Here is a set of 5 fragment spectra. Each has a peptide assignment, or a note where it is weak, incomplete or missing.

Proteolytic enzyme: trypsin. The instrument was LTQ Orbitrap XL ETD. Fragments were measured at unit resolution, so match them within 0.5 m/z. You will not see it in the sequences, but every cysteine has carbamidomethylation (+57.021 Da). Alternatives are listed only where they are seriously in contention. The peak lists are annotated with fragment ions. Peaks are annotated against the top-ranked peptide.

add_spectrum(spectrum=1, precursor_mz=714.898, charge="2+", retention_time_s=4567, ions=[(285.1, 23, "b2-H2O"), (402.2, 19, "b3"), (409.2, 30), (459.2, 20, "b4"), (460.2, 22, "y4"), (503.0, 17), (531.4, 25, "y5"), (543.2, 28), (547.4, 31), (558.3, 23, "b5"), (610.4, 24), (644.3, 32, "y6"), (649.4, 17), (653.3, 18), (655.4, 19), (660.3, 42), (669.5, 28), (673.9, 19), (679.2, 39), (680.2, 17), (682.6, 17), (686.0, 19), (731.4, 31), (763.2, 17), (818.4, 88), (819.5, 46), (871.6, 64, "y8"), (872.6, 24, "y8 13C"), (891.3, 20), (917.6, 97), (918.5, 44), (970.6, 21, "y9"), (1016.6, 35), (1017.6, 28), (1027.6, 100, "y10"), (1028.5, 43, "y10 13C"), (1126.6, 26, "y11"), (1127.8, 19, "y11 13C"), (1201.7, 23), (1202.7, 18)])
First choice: [Acetyl]-M[Oxidation]LVGVNILADAVR
Assignment confidence: probable
Calculated mass: 1427.7806 Da | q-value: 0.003

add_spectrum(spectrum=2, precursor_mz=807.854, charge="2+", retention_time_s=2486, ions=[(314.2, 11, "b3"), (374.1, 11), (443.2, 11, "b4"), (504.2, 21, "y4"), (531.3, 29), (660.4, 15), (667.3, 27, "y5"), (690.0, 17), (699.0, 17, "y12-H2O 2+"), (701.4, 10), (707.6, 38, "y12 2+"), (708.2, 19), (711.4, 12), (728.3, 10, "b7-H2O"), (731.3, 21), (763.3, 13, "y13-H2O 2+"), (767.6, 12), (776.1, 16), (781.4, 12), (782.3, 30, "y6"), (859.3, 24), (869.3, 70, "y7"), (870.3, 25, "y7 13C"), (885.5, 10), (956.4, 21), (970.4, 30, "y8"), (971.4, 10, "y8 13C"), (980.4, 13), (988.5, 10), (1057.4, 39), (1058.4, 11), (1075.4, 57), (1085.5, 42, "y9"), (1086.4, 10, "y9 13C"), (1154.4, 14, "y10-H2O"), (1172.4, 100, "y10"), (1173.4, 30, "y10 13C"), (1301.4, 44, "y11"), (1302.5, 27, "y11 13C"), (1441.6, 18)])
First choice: AEIESS[Formyl]TSDYDIEK
Assignment confidence: uncertain
Could also be: AEIES[Formyl]STSDYDIEK (uncertain)
Too few site-determining ions to place the modification firmly.

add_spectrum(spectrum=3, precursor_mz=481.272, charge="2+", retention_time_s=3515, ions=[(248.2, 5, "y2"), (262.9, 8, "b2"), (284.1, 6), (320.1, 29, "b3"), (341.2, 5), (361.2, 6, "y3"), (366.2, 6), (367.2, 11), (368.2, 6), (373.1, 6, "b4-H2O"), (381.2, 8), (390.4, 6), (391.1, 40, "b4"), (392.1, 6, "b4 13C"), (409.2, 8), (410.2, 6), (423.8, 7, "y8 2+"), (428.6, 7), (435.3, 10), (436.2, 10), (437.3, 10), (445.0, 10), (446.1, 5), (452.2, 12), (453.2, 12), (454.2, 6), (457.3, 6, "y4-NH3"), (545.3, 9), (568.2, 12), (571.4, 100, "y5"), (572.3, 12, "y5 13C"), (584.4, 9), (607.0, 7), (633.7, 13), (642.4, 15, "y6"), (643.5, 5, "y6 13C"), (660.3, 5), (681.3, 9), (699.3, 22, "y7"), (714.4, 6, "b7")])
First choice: [Formyl]-SFGAPIITK
Assignment confidence: favoured
Could also be: S[Formyl]FGAPIITK (outside chance)
Too few site-determining ions to place the modification firmly.

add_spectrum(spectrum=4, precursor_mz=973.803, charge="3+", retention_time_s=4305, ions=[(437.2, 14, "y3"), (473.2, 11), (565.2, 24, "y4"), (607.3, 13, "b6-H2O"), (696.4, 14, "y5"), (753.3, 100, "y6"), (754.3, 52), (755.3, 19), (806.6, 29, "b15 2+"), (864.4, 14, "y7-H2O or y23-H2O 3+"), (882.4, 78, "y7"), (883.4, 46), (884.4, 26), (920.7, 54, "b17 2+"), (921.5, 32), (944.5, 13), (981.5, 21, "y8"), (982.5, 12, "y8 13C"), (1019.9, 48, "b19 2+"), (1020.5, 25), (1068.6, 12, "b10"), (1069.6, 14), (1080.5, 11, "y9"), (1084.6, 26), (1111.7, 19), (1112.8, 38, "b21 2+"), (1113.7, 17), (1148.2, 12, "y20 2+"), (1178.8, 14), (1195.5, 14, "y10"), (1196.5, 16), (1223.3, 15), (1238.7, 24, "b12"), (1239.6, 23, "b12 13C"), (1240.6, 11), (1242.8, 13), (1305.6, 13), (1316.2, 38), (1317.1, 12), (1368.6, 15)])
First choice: [Delta:H(2)C(2)]-EGVITVEEGKGLEDELDVVEGMQFDR
Assignment confidence: probable
Calculated mass: 2918.3855 Da | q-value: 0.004

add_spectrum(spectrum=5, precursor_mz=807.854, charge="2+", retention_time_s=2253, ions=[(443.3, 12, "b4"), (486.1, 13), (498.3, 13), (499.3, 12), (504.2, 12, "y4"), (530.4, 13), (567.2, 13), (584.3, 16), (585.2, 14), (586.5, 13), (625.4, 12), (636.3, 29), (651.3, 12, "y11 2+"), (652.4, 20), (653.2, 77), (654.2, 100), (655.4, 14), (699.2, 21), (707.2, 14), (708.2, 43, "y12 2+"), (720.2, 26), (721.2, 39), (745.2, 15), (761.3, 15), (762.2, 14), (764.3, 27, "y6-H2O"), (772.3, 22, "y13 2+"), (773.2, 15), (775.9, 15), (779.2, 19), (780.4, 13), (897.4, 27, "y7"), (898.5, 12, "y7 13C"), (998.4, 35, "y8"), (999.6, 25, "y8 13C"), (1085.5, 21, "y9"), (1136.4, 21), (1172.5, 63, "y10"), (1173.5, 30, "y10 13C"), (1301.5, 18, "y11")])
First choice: AEIESSTS[Formyl]DYDIEK
Assignment confidence: favoured